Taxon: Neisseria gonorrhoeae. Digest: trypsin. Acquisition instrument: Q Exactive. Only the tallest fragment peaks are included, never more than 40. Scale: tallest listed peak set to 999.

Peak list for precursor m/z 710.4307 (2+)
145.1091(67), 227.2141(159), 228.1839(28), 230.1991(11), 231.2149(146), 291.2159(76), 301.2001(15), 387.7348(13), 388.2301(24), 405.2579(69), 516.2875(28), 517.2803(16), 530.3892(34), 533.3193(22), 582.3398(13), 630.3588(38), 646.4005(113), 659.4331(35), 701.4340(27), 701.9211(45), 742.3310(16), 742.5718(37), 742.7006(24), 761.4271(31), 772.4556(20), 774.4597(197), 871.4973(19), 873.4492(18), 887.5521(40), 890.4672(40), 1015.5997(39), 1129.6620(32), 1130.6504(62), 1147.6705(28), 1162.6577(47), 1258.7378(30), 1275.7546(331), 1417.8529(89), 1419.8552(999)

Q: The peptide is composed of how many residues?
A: Number of residues: 8.

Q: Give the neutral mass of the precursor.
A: That works out to 1418.847 Da: (m/z − 1.00728) × 2.

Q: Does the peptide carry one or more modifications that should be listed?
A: Yes. The peptide carries the following: an iTRAQ 4-plex tag on the N-terminus, an iTRAQ 4-plex tag on K2 and an iTRAQ 4-plex tag on K8.

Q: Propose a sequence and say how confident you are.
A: [iTRAQ4plex]-LK[iTRAQ4plex]EDLQNK[iTRAQ4plex] (99%)

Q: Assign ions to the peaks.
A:
* 291.2159 = y1+
* 405.2579 = y2+
* 533.3193 = y3+
* 646.4005 = y4+
* 761.4271 = y5+
* 890.4672 = y6+
* 1162.6577 = y7+
* 530.3892 = b2+
* 659.4331 = b3+
* 774.4597 = b4+
* 387.7348 = b4++
* 887.5521 = b5+
* 1015.5997 = b6+
* 1129.6620 = b7+
* 388.2301 = y2-NH3+
* 516.2875 = y3-NH3+
* 873.4492 = y6-NH3+
* 230.1991 = a1+
* 701.4340 = precursor-H2O++
* 701.9211 = precursor-NH3++
* 1419.8552 = precursor+
* 630.3588 = internal K[iTRAQ4plex]EDL
* 145.1091 = cleaved tag

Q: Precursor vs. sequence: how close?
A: Taking 710.4302 as the calculated m/z, the error equals +0.7 ppm.

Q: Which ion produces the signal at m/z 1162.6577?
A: m/z 1162.6577 is identified as y7+, representing the last 7 residues (KEDLQNK), charge 1+.

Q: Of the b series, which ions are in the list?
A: b2, b3, b4, b5, b6 and b7.

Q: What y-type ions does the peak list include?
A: y1, y2, y3, y4, y5, y6 and y7.